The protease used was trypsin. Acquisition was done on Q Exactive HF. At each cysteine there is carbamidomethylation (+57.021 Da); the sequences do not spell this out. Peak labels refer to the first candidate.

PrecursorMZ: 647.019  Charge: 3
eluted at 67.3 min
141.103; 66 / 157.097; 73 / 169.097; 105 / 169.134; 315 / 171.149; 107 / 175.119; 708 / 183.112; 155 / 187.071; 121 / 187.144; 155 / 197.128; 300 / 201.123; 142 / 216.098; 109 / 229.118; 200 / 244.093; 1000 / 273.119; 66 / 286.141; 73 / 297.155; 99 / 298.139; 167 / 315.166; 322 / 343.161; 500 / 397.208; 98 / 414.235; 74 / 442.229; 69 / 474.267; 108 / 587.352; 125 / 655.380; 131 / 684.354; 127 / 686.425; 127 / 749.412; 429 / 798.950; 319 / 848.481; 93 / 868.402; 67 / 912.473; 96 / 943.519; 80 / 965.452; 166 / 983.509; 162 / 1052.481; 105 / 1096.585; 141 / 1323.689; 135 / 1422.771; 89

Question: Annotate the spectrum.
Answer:
- 244.093: b3
- 175.119: y1
- 343.161: b4
- 749.412: y13^2+
- 315.166: a4
- 798.950: y14^2+
- 229.118: internal EV
- 201.123: internal EV-28
- 655.380: y11^2+
- 686.425: y6
- 587.352: y5
- 187.071: internal GE
- 216.098: a3
- 474.267: y4
- 848.481: y15^2+
- 943.519: y8
- 414.235: a5
- 286.141: internal GEV
- 157.097: internal VG
- 442.229: b5
- 273.119: y2-17

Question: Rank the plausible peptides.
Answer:
- GGEVVGMPLRQEVIALDR (99%)